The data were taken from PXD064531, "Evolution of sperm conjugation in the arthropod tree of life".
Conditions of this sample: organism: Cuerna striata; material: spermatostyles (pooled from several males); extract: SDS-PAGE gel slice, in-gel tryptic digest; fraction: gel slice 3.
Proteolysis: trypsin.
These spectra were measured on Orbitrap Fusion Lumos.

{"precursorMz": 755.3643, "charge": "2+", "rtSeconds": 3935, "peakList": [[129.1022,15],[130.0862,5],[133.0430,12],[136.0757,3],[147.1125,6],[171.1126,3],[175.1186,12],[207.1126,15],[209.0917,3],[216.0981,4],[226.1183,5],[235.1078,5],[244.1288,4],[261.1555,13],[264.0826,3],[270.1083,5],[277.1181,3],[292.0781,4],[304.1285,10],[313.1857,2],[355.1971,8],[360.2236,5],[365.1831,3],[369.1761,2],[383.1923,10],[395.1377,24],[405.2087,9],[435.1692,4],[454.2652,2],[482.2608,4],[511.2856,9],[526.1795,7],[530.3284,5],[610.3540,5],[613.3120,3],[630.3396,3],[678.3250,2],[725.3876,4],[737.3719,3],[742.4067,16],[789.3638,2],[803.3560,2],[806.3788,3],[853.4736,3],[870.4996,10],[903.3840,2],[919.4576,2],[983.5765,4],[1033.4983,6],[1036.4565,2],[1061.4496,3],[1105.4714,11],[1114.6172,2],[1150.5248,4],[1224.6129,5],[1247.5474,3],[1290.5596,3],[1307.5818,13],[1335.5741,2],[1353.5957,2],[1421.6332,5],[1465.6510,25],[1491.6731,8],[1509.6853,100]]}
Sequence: TNNFNIQLDDTSK
Certainty: high
PTMs: none; Monoisotopic mass: 1508.7107 Da; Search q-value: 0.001; Neutral mass: 1508.714 Da; Order not fixed by the main ion series: T1-N2, N3-F4, L8-S12
Identified fragments:
y1	147.1125
y6	678.3250
y7	806.3788
y8	919.4576
y9	1033.4983
b2	216.0981
y1-H2O	129.1022
y1-NH3	130.0862
y7-NH3	789.3638
Looks chimeric with: SFC[Carbamidomethyl]MIKPDGIVNK/2 at m/z 754.88, with y2 261.1555, y7 742.4067, y8 870.4996, y9 983.5765, y10 1114.6172